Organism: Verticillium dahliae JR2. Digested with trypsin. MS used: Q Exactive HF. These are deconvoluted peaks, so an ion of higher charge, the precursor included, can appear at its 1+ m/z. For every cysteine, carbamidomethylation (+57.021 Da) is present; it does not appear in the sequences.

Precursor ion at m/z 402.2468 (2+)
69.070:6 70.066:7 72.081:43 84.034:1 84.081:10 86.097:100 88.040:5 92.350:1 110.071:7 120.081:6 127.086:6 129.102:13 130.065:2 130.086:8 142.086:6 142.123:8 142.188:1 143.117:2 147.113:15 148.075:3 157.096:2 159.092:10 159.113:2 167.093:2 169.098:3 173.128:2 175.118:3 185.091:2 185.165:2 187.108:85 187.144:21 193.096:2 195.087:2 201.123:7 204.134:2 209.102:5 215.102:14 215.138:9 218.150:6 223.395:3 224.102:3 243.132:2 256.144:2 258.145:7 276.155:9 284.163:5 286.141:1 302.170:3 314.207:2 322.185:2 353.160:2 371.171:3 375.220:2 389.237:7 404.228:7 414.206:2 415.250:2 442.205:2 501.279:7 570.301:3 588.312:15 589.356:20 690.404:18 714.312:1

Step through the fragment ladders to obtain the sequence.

With m/z 402.2468 and charge 2+, the precursor has a neutral mass of 802.479 Da.

With water plus a proton (19.018) as the starting point, the y ladder from the C-terminus reads:
y1 147.113: +128.095 = K
y2 276.155: +129.042 = E
y3 389.237: +113.082 = L/I
y5 589.356: +200.119 = tentatively L/I + S, or T + V, order unknown
y6 690.404: +101.048 = T
From the last y ion to the whole peptide (MH+): 113.08 = L/I

The b ions, taken from the N-terminus, build up from a proton (1.007):
b2 215.138: +214.131 = tentatively L/I + T, order unknown
b3 302.170: +87.032 = S
b4 415.250: +113.080 = L/I
Step from the final b ion to the whole peptide (MH+ - H2O): 370.23 = an unread stretch

The matched peptide is ITSLLEK, calculated mass 802.480 Da. Note that the steps do not separate L from I.

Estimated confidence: almost certain, 99%
Assignments:
m/z 86.097: imm. L/I
m/z 187.144: a2
m/z 589.356: y5
m/z 690.404: y6
m/z 147.113: y1
m/z 129.102: y1-18
m/z 84.081: imm. K-17
m/z 276.155: y2
m/z 215.138: b2
m/z 130.086: y1-17
m/z 201.123: int SL
m/z 389.237: y3
m/z 258.145: y2-18
m/z 284.163: b3-18
m/z 302.170: b3
m/z 173.128: int SL-28
m/z 314.207: int SLL
m/z 415.250: b4
m/z 243.132: int LE